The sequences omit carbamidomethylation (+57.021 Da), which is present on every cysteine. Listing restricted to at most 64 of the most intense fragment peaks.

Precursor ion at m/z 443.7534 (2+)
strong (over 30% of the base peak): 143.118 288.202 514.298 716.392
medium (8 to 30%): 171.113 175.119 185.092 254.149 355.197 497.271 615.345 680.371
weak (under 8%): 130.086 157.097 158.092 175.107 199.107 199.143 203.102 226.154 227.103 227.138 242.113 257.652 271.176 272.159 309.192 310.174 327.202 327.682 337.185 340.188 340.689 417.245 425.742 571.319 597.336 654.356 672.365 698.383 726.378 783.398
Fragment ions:
| m/z | ion |
|---|---|
| 175.119 | y1 |
| 288.202 | y2 |
| 417.245 | y3 |
| 514.298 | y4 |
| 257.652 | y4++ |
| 615.345 | y5 |
| 716.392 | y6 |
| 171.113 | b2 |
| 272.159 | b3 |
| 158.092 | y1-NH3 |
| 271.176 | y2-NH3 |
| 497.271 | y4-NH3 |
| 597.336 | y5-H2O |
| 698.383 | y6-H2O |
| 254.149 | b3-H2O |
| 355.197 | b4-H2O |
| 143.118 | a2 |
| 175.107 | internal TT-CO |
| 185.092 | internal TT-H2O |
| 199.107 | internal TP |
| 203.102 | internal TT |
| 227.103 | internal PE |
| 340.188 | internal PEL |
Suggested sequence: GLTTPELR
Confidence: secure
Formula: C38H67N11O13; Calculated monoisotopic mass: 885.4920 Da; Precursor error: +0.3 ppm; Bonds covered: 6 of 7; Observed mass: 885.492 Da; Order taken from the database: G1-L2

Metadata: The biological source of the sample is Homo sapiens. Enzyme: trypsin. Fragmentation mode: HCD.